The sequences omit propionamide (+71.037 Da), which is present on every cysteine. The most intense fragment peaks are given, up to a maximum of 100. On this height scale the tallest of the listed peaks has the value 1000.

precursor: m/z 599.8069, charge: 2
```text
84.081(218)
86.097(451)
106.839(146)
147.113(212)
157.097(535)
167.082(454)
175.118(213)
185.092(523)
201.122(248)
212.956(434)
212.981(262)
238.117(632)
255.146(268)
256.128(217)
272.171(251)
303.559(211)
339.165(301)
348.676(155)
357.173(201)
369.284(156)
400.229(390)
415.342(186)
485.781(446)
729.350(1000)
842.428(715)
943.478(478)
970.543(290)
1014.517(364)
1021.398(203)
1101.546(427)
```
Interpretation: PSATLEAEQPR (99%)
Mods: none
Calculated mass: 1197.5990 Da
Explained intensity: 70%
Bond coverage: 8 of 10
Organism: Bos taurus
Marked peaks: y1+ 175.118, y2+ 272.171, y3+ 400.229, y6+ 729.350, y7+ 842.428, y8+ 943.478, y9+ 1014.517, y10+ 1101.546, b2+ 185.092, b3+ 256.128, b4+ 357.173, y2-NH3+ 255.146, b2-H2O+ 167.082, b3-H2O+ 238.117, b4-H2O+ 339.165, a2+ 157.097, imm(L/I) 86.097

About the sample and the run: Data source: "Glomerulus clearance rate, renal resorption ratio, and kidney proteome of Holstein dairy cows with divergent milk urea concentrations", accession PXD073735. Sample: Bos taurus. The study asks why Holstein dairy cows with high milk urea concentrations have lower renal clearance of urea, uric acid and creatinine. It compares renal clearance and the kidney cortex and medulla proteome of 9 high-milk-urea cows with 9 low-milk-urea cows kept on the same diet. The peptides come from proteins digested with trypsin. Mass spectrometer used: Q Exactive HF.